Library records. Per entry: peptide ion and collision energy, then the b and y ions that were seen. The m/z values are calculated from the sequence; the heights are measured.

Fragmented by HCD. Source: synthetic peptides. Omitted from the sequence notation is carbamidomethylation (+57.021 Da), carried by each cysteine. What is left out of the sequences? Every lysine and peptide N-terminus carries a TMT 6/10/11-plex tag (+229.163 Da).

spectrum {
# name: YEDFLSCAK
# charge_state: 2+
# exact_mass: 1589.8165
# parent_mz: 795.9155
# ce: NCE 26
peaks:
376.276 / 24 y1+
393.234 / 25 b1+
447.313 / 16 y2+
522.276 / 27 b2+
607.344 / 17 y3+
637.303 / 100 b3+
694.376 / 40 y4+
784.371 / 24 b4+
807.460 / 20 y5+
897.456 / 26 b5+
954.528 / 75 y6+
984.488 / 15 b6+
1069.555 / 22 y7+
1144.518 / 8 b7+
1198.598 / 21 y8+
1215.555 / 9 b8+
}

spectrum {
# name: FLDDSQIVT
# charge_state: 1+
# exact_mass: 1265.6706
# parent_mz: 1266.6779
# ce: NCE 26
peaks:
377.239 / 6 b1+
490.323 / 8 b2+
605.350 / 25 b3+
720.377 / 47 b4+
807.409 / 13 b5+
935.467 / 57 b6+
1048.551 / 93 b7+
1147.620 / 100 b8+
}

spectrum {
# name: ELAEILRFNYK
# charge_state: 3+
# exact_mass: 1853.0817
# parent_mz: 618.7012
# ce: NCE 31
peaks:
359.213 / 35 b1+
376.276 / 34 y1+
400.729 / 4 y4++
472.297 / 13 b2+
478.779 / 5 y5++
527.827 / 41 b7++
539.339 / 28 y2+
543.334 / 17 b3+
591.863 / 100 y7++
601.361 / 6 b8++
653.382 / 27 y3+
656.385 / 7 y8++
672.377 / 79 b4+
691.903 / 20 y9++
739.914 / 7 b10++
748.445 / 37 y10++
785.461 / 40 b5+
800.450 / 35 y4+
898.545 / 10 b6+
}

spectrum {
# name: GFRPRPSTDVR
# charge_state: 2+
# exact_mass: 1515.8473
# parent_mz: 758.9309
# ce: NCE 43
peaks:
175.119 / 27 y1+
274.187 / 100 y2+
287.192 / 5 b1+
434.260 / 4 b2+
590.361 / 5 b3+
622.341 / 7 b9++
671.875 / 5 b10++
674.347 / 2 y6+
927.501 / 2 y8+
1243.674 / 4 b9+
}

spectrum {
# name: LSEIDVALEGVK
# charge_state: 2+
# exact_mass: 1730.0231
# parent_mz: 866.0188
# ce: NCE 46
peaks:
343.254 / 45 b1+
376.276 / 41 y1+
430.286 / 34 b2+
475.344 / 8 y2+
532.366 / 26 y3+
559.329 / 61 b3+
661.408 / 9 y4+
672.413 / 13 b4+
774.492 / 6 y5+
787.440 / 100 b5+
845.529 / 6 y6+
886.508 / 18 b6+
944.598 / 2 y7+
957.545 / 15 b7+
1059.625 / 1 y8+
1070.630 / 2 b8+
1199.672 / 1 b9+
}

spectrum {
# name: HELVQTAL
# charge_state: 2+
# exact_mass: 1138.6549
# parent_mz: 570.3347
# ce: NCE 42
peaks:
132.102 / 12 y1+
203.139 / 10 y2+
354.716 / 8 b4++
367.229 / 31 b1+
418.745 / 4 b5++
496.272 / 100 b2+
609.356 / 99 b3+
708.424 / 46 b4+
836.483 / 7 b5+
}

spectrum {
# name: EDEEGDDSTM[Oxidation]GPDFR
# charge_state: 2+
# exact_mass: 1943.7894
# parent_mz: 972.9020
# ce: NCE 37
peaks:
175.119 / 13 y1+
322.187 / 100 y2+
359.213 / 12 b1+
420.189 / 2 y7++
474.240 / 29 b2+
534.267 / 3 y4+
591.289 / 8 y5+
603.282 / 11 b3+
732.325 / 16 b4+
789.346 / 3 b5+
904.373 / 18 b6+
926.404 / 3 y8+
1019.400 / 26 b7+
1041.431 / 1 y9+
1106.432 / 5 b8+
1207.480 / 5 b9+
}